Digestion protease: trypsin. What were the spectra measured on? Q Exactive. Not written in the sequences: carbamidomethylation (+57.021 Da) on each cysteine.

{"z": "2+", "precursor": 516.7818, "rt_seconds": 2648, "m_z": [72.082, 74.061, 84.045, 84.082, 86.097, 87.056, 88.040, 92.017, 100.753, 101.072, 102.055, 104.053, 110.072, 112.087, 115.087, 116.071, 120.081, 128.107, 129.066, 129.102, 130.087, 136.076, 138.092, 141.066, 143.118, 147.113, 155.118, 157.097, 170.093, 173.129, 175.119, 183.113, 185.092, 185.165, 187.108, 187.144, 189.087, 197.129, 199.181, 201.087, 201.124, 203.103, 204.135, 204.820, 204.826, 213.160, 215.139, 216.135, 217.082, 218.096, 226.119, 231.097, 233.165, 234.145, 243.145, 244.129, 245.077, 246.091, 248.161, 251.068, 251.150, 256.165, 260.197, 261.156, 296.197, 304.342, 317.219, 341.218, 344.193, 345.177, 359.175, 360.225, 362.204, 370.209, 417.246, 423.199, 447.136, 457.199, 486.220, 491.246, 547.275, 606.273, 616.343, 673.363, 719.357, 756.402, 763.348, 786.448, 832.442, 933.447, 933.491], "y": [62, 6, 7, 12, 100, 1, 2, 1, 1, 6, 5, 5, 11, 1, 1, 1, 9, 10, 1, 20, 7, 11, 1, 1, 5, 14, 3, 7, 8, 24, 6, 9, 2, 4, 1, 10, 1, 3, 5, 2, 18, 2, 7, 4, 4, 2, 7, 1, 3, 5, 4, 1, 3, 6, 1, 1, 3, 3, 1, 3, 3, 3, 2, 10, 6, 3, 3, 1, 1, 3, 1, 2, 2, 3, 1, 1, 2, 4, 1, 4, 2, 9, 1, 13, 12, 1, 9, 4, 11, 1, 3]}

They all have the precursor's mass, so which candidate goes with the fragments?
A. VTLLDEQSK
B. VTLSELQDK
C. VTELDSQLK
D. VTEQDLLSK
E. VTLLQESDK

It is A, VTLLDEQSK.

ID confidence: almost certain
Marked peaks: 147.113 (y1); 234.145 (y2); 362.204 (y3); 491.246 (y4); 606.273 (y5); 719.357 (y6); 832.442 (y7); 933.491 (y8); 201.124 (b2); 129.102 (y1-H2O); 130.087 (y1-NH3); 216.135 (y2-H2O); 344.193 (y3-H2O); 345.177 (y3-NH3); 183.113 (b2-H2O); 296.197 (b3-H2O); 173.129 (a2); 187.144 (int(TL-CO)); 197.129 (int(TL-H2O)); 215.139 (int(TL)); 217.082 (int(DE-CO)); 245.077 (int(DE)); 486.220 (int(LDEQ)); 72.082 (immonium V); 74.061 (immonium T); 84.045 (immonium E-H2O); 84.082 (immonium K-NH3); 86.097 (immonium L/I); 88.040 (immonium D); 101.072 (immonium Q); 102.055 (immonium E)